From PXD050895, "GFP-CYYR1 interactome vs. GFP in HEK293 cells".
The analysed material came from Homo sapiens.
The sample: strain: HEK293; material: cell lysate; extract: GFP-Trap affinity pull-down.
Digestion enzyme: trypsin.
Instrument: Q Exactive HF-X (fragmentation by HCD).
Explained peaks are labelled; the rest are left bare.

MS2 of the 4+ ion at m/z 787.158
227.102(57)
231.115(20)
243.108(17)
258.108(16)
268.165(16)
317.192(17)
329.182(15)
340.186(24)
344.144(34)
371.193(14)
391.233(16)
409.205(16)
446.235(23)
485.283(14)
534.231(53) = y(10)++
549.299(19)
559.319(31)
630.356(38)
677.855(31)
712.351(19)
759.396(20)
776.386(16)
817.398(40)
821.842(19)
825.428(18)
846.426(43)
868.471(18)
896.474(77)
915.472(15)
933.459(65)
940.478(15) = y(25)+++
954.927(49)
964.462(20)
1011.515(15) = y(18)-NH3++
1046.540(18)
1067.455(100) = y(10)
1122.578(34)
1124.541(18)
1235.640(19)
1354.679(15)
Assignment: VLGGINRNEGPLVYIQEIIPGGDCYKDGR - 0.60